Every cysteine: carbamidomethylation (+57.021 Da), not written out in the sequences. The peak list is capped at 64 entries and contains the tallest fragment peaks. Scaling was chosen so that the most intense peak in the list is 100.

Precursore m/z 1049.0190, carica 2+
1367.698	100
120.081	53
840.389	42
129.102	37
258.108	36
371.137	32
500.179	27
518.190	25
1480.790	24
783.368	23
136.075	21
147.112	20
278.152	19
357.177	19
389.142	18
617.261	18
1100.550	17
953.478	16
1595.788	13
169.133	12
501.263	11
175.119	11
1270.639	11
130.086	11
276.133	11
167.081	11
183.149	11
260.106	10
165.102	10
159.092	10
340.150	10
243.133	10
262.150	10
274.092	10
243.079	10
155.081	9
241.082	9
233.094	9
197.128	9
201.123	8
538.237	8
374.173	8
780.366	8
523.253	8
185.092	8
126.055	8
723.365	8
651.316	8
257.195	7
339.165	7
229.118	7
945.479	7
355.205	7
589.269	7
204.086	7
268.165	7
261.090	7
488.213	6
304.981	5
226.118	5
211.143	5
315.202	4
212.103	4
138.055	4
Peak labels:
  1367.698 y13
  120.081 imm(F)
  840.389 y8
  129.102 y1-18
  258.108 internal-QE
  371.137 b3-18
  500.179 b4-18
  518.190 b4
  1480.790 y14
  783.368 y7
  136.075 imm(Y)
  147.112 y1
  278.152 y2
  357.177 internal-QEV
  389.142 b3
  617.261 b5
  1100.550 y10
  953.478 y9
  1270.639 y12
  130.086 y1-17
  183.149 internal-LP-28
  260.106 internal-MQ
  243.079 b2-18
  155.081 internal-PG
  233.094 a2
  201.123 internal-EV-28
  523.253 y5
  339.165 internal-QEV-18
  229.118 internal-EV
  268.165 internal-LPG
  261.090 b2
  488.213 internal-MQEV
  211.143 internal-LP
Sequence: EMQEVLPGLFLGPYSSAMK [99%]
PTMs: none
Elemental formula: C95H149N21O28S2
Intensity explained: 72%

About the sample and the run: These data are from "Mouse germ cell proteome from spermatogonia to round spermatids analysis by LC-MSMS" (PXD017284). The biological source of the sample is Mus musculus. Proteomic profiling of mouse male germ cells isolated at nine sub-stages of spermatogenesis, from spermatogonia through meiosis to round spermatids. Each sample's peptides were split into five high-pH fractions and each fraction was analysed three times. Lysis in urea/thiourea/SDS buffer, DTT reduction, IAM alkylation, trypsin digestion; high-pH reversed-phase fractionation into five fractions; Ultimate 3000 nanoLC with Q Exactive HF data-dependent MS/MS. Conditions of this sample: material: male germ cells; fraction: fraction 4. The digestion used trypsin. Fragmentation was carried out by HCD, with Q Exactive HF as the instrument.